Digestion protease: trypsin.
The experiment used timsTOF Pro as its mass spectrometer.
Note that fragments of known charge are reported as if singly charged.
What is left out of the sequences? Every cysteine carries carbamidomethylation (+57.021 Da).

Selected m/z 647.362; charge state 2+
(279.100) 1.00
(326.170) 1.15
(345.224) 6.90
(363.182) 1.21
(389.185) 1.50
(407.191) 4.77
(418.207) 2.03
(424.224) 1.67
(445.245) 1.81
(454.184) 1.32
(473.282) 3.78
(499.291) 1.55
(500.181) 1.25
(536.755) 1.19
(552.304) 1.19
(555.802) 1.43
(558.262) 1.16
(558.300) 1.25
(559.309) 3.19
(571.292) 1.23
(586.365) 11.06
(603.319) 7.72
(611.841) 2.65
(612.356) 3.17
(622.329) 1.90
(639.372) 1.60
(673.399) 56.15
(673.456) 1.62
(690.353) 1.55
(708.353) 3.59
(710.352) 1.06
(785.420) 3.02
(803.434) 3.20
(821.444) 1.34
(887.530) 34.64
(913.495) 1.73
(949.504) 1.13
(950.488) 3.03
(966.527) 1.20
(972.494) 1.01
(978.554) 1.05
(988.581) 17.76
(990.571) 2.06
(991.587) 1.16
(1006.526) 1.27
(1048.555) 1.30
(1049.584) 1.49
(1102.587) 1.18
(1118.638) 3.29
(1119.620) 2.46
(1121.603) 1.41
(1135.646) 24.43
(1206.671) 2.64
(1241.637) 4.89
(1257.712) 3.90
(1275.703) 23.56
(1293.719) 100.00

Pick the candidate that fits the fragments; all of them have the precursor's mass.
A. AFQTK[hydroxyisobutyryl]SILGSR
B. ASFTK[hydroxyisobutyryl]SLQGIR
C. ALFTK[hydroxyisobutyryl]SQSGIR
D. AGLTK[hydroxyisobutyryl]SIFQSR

Result: B, ASFTK[hydroxyisobutyryl]SLQGIR. Tally of matched b and y ions: 2 for A, 14 for B, 5 for C and 2 for D.

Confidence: probable
Matched peaks:
* 345.224 = y3
* 473.282 = y4
* 586.365 = y5
* 673.399 = y6
* 887.530 = y7
* 988.581 = y8
* 1135.646 = y9
* 611.841 = y10 2+
* 407.191 = b4
* 708.353 = b6
* 821.444 = b7
* 949.504 = b8
* 1006.526 = b9
* 1119.620 = b10
* 1118.638 = y9-NH3
* 389.185 = b4-H2O
* 603.319 = b5-H2O
* 690.353 = b6-H2O
* 803.434 = b7-H2O
* 1102.587 = b10-NH3
* 1293.719 = prec